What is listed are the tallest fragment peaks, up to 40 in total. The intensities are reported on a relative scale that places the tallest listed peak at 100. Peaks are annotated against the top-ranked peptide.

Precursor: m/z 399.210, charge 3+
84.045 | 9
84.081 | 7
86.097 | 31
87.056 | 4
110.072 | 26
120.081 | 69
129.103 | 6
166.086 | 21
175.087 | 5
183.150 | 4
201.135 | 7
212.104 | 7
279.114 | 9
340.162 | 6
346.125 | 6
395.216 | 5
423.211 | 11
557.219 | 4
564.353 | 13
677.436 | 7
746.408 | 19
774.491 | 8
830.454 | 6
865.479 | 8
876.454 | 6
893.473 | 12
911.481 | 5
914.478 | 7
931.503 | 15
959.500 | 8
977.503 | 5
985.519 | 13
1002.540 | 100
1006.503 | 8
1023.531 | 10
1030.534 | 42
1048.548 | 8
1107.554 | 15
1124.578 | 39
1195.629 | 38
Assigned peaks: {"1002.540": "a8", "120.081": "immonium F", "1030.534": "b8", "1124.578": "y8", "110.072": "immonium H", "166.086": "y1", "746.408": "b6", "1107.554": "y8-NH3", "893.473": "b7", "1023.531": "y7", "1006.503": "y7-NH3", "865.479": "a7", "876.454": "b7-NH3", "87.056": "immonium N"}
Hits:
1. ATNRFRFHF	98%
Mods: none | Elemental formula: C56H78N18O12 | Monoisotopic mass: 1194.6047 Da | Matched intensity: 60% | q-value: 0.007 | Protein: NAD-dependent protein deacylase sirtuin-5, mitochondrial (SIRT5, Q9NXA8) | Position in protein: 281-289 | Taxon: Homo sapiens | Neutral mass: 1194.608 Da | Order not shown by the fragments: N3-R6
Likely also present: REHPLYLRL, 3+, precursor 399.57. Ions: b3 423.211, y4 564.353, y5 677.436, y6 774.491

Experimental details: Sample source (organism): Homo sapiens. The study maps the MHC class I immunopeptidome of human melanoma to identify tumor antigens for immunotherapy. HLA class I-bound peptides were immunopurified and sequenced by LC-MS/MS, and the peptides were identified against sample-specific databases built from RNA-sequencing. The deposited runs come from several melanoma samples (cell lines or tumor tissues), each injected once or twice, with no treatment groups. Undigested sample; no protease applied. The peptides were measured on orbitrap.